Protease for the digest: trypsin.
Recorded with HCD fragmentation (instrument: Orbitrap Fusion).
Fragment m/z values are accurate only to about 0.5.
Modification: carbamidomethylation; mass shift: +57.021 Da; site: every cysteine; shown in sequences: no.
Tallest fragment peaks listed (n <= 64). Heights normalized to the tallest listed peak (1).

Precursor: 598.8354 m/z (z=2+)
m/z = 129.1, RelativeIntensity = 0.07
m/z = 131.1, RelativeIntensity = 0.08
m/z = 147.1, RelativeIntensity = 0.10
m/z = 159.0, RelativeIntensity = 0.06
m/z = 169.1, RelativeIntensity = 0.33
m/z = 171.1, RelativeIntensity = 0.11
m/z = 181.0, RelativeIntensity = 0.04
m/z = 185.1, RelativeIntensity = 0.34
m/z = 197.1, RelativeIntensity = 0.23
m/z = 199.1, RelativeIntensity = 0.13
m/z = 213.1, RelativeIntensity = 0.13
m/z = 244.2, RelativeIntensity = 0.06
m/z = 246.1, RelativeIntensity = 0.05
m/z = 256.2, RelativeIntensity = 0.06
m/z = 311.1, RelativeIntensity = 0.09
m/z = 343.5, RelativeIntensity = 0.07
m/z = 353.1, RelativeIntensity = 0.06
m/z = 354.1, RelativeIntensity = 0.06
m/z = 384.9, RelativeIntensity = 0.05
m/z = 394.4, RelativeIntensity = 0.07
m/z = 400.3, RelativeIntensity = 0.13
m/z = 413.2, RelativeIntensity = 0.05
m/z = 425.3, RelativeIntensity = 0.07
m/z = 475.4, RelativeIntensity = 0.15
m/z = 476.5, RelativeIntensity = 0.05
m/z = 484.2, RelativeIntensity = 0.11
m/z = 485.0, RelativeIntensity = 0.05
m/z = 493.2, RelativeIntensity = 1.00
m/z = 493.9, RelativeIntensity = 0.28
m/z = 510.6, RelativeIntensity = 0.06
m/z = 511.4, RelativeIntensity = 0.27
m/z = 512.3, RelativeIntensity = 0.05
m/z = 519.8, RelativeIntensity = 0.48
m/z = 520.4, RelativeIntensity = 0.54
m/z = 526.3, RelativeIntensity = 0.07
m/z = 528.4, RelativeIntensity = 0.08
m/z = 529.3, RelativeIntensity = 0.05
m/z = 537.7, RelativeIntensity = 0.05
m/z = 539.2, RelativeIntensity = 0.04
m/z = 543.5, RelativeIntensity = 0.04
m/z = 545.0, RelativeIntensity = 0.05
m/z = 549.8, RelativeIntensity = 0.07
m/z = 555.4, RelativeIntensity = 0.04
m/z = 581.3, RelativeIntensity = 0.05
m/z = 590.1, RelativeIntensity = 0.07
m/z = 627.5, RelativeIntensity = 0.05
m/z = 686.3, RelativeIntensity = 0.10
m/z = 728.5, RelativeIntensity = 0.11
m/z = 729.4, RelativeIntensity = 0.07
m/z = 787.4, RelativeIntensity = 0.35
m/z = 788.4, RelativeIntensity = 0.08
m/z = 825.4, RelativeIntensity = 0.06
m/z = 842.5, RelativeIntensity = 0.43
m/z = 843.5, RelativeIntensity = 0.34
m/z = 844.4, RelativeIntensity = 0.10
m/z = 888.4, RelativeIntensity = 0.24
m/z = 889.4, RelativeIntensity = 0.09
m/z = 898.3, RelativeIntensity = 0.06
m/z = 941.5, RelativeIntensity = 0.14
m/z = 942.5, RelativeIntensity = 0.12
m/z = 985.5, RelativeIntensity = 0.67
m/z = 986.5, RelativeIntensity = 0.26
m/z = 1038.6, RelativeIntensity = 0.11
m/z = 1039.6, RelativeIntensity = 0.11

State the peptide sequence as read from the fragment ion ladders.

The neutral mass is 1195.656 Da for the 2+ precursor at m/z 598.8354.

y series (read from the C-terminus; start 19.018, water plus a proton):
y1 147.1: +128.1 = K/Q
y2 246.1: +99.0 = V
y4 400.3: +154.2 = a gap that could be G + P
y5 528.4: +128.1 = K/Q
y6 627.5: +99.1 = V
y7 728.5: +101.0 = T
y8 842.5: +114.0 = N
y9 941.5: +99.0 = V
y10 1038.6: +97.1 = P
The gap from the last y ion to the whole peptide (MH+) is 158.1, which corresponds to a gap that could be A + S, or G + T

b series, read from the N-terminus, beginning at a proton (1.007):
b2 159.0: +158.0 = a gap that could be A + S, or G + T
b3 256.2: +97.2 = P

From these steps alone: [158.0 Da]PVNTV(K/Q)[154.2 Da]V(K/Q).

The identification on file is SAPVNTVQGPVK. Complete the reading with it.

158.0: SA, 158.069 by calculation
154.2: GP, 154.074 by calculation
The peptide's calculated mass is 1195.656 Da.

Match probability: 99%
Ion assignments: y1-H2O+ 129.1, a2+ 131.1, y1+ 147.1, b2+ 159.0, y2+ 246.1, b3+ 256.2, y4+ 400.3, y10++ 519.8, y5+ 528.4, y11++ 555.4, y6+ 627.5, y7+ 728.5, y8-NH3+ 825.4, y8+ 842.5, y9+ 941.5, y10+ 1038.6